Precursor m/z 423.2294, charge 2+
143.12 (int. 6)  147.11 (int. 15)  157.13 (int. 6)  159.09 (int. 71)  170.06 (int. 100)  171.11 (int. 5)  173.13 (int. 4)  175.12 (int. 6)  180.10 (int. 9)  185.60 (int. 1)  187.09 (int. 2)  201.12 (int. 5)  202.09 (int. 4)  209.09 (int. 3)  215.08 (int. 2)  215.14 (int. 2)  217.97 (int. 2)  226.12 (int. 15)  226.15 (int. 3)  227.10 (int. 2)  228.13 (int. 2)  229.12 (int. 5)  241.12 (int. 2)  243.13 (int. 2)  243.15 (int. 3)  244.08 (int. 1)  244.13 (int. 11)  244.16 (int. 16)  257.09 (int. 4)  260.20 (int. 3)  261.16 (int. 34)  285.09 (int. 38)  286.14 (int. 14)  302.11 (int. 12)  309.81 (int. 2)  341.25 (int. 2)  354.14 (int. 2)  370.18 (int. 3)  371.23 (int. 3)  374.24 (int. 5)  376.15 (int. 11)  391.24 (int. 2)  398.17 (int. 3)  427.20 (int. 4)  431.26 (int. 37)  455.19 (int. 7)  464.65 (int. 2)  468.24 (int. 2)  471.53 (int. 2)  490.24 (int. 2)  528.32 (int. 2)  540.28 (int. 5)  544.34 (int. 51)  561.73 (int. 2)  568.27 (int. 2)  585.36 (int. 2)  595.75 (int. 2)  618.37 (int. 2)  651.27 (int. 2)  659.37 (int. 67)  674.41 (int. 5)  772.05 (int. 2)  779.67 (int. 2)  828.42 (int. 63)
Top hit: WDLGLNK, probability 99%
Modifications: none
Formula: C39H60N10O11
Precursor error: -0.1 ppm
Matched intensity: 49%
Bonds covered: 6 of 6
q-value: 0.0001
Protein's organism: Mus musculus
Order not fixed by the main ion series: none
Marked peaks:
imm. W: 159.09
y6: 659.37
y5: 544.34
y4: 431.26
y2: 261.16
y1: 147.11
int DLG: 286.14
b2: 302.11
y2-NH3: 244.13
int LG-CO: 143.12
int LG: 171.11
y3: 374.24
int DL: 229.12
int DL-CO: 201.12
y2-H2O: 243.15
int LN: 228.13

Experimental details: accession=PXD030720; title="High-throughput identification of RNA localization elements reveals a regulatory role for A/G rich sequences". The sample was prepared from Mus musculus. The sample: material: RNA pull-down eluate from differentiated neuronal cell lysate; extract: desthiobiotinylated RNA affinity purification. Proteolytic enzyme: trypsin. MS/MS acquired on Q Exactive HF. Fragment m/z values are singly charged equivalents where a charge could be assigned, and as recorded otherwise.